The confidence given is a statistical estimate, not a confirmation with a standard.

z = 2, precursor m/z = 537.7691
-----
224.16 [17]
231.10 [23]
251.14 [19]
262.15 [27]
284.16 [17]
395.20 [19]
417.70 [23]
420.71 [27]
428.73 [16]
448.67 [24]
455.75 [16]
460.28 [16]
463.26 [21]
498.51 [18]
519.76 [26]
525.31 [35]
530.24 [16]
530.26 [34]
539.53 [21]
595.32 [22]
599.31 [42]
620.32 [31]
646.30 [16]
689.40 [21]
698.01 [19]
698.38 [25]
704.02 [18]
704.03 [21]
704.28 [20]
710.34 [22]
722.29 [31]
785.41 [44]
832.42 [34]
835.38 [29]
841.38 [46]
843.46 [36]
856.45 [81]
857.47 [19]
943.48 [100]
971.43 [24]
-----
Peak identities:
mz,ion
943.48,y9
856.45,y8
841.38,b8
785.41,y7
599.31,y5
698.38,y6
395.20,int(ASVH)
428.73,y8^2
Proposed peptide: MSASVHLDSK
Confidence: almost certain, 99%
Modifications: none | Formula: C44H75N13O16S | Share of listed intensity explained: 33% | Bonds covered: 6 of 9 | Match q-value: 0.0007 | Taxon: Homo sapiens | Precursor neutral mass: 1073.524 Da

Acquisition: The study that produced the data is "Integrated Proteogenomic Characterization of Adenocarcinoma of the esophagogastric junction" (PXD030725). Source species: Homo sapiens. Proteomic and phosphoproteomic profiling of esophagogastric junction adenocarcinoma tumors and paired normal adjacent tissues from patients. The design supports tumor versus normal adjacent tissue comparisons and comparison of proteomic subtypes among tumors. Conditions of this sample: material: esophagogastric junction tissue. The protease here was trypsin. The data come from autoflex.